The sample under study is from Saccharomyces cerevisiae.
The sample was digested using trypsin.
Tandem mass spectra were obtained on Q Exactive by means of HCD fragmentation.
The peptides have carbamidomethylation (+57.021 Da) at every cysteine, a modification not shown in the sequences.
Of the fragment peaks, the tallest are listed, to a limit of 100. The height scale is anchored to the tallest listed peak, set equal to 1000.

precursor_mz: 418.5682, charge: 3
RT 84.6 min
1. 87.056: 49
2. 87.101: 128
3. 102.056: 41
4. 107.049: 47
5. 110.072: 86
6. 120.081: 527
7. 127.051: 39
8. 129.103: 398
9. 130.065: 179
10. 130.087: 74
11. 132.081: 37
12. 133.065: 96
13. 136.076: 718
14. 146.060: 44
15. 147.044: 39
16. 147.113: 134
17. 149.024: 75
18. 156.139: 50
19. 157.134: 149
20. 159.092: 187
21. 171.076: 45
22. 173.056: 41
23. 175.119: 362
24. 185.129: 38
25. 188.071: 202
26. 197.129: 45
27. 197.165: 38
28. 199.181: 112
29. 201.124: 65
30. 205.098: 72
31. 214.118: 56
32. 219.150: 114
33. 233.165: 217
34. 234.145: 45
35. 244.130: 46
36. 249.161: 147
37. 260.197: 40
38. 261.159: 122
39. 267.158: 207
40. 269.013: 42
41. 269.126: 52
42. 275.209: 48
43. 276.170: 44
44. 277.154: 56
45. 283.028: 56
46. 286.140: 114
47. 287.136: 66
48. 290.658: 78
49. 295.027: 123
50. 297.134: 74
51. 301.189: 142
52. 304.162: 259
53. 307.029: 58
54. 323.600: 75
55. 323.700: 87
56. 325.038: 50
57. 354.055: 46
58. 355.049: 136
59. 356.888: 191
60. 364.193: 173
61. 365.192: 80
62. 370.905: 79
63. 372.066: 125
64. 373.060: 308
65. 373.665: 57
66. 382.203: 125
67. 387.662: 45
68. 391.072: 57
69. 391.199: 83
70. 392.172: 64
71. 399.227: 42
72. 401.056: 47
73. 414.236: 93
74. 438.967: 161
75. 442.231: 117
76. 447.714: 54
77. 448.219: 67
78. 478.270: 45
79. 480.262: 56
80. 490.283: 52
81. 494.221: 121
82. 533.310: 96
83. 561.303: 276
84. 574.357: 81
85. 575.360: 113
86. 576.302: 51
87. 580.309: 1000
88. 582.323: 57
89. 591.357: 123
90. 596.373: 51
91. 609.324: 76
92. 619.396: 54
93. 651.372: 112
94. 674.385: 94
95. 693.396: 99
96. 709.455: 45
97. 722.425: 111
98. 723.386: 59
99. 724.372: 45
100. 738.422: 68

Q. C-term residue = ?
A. Arginine, symbol R.

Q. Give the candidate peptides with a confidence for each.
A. FKDGIIYLER
Match confidence: firm
Competing matches: none in contention

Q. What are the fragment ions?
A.
102.056,imm. E
120.081,imm. F
136.076,imm. Y
175.119,y1
276.170,b2
286.140,internal-DGI
287.136,y2-NH3
290.658,y4^2
304.162,y2
391.199,b3
399.227,internal-DGII
414.236,internal-KDGI
448.219,b4
533.310,a5
561.303,b5
580.309,y4
674.385,b6
693.396,y5

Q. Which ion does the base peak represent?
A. That's y4 at m/z 580.309, in other words the last 4 residues (YLER), charge 1+.